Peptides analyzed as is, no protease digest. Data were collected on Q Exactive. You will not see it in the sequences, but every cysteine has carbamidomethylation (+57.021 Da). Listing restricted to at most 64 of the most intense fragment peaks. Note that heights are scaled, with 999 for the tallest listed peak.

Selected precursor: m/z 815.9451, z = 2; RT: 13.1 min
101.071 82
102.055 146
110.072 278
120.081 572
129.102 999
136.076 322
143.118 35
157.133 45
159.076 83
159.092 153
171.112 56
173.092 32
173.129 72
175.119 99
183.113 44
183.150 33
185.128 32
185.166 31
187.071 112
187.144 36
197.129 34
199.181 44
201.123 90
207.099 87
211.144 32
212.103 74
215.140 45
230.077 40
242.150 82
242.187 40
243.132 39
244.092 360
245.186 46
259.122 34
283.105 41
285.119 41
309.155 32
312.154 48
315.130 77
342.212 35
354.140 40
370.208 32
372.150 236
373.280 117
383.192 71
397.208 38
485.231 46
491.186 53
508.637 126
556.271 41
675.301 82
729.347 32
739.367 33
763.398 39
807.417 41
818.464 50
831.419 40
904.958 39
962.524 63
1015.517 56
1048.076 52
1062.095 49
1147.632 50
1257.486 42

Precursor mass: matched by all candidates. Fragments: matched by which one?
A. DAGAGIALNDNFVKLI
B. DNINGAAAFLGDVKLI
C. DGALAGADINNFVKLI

Selected: A, DAGAGIALNDNFVKLI.

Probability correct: 0.99
Ion assignments: 120.081 -> imm. F, 159.076 -> a2, 187.071 -> b2, 242.150 -> int AGI, 244.092 -> b3, 245.186 -> y2, 315.130 -> b4, 354.140 -> b5-H2O, 372.150 -> b5, 373.280 -> y3, 485.231 -> b6, 491.186 -> int NDNF, 556.271 -> b7, 962.524 -> y8